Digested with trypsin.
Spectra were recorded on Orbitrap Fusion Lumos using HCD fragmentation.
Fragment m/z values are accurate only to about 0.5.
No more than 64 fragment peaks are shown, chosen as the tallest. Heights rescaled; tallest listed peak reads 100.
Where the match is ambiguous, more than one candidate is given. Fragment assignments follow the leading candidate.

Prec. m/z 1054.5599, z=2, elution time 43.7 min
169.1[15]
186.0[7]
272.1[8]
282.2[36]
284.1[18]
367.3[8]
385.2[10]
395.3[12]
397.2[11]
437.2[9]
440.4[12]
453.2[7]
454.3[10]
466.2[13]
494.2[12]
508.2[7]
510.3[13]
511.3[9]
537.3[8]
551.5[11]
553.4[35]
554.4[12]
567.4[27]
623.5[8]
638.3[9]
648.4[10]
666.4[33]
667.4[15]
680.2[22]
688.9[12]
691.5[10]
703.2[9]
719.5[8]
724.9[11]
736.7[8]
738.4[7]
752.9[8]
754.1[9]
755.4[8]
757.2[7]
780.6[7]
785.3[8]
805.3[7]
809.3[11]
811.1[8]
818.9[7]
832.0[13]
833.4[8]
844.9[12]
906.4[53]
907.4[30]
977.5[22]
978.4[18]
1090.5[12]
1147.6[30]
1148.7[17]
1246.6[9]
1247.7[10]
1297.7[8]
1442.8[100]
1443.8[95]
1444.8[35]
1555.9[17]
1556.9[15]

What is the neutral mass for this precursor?
From (m/z − 1.00728) × 2 we get 2107.105 Da.

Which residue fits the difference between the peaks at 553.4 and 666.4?
The match is leucine or isoleucine (L/I): gap 113.0, residue mass 113.1.

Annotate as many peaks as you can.
| m/z | ion |
|---|---|
| 272.1 | b3 |
| 440.4 | b5 |
| 494.2 | y4 |
| 553.4 | b6 |
| 554.4 | b6 isotope |
| 648.4 | b7-H2O |
| 666.4 | b7 |
| 667.4 | b7 isotope |
| 809.3 | y6 |
| 906.4 | y7 |
| 907.4 | y7 isotope |
| 977.5 | y8 |
| 1090.5 | y9 |
| 1147.6 | y10 |
| 1148.7 | y10 isotope |
| 1246.6 | y11 |
| 1442.8 | y13 |
| 1443.8 | y13 isotope |
| 1555.9 | y14 |
| 1556.9 | y14 isotope |

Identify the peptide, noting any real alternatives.
GVDPALLPVVGIAPEWMSEK - 99%